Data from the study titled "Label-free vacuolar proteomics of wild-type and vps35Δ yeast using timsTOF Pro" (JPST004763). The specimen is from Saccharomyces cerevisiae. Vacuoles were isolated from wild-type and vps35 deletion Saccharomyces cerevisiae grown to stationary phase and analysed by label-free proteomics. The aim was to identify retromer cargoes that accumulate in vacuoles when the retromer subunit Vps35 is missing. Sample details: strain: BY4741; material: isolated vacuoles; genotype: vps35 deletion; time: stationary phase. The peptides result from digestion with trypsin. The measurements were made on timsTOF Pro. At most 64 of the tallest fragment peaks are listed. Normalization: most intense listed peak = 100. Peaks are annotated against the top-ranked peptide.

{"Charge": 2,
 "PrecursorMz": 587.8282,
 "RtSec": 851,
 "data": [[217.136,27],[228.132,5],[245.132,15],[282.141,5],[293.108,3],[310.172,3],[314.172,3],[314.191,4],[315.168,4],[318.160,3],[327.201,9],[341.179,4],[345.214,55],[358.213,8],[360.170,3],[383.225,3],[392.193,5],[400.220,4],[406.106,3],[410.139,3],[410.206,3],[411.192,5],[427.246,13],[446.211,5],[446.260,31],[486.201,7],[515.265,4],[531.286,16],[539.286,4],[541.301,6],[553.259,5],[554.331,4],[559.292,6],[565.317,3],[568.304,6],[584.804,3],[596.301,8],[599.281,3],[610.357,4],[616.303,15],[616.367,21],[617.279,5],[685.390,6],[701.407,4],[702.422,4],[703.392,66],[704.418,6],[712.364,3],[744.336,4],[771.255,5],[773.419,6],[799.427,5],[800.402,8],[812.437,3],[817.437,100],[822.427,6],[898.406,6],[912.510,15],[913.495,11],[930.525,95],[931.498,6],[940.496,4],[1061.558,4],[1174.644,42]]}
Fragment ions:
- 817.437: y8
- 930.525: y9
- 703.392: y7
- 345.214: y3
- 1174.644: precursor
- 446.260: y4
- 217.136: a2
- 616.367: y6
- 531.286: y10²⁺
- 245.132: b2
- 616.303: b6
- 912.510: y9-H2O
- 913.495: y9-NH3
- 327.201: y3-H2O
- 800.402: y8-NH3
- 358.213: b3
- 685.390: y7-H2O
- 559.292: b5
- 228.132: internal LN
- 799.427: y8-H2O
- 315.168: internal LNS
- 400.220: y8-H2O²⁺
- 1061.558: y10
- 812.437: b8-H2O
- 712.364: b7-NH3
- 599.281: b6-NH3
First choice: IMLNSGITPTK - confident, 99%
Mods: none; Chemical formula: C51H91N13O16S; Theoretical neutral mass: 1173.6427 Da; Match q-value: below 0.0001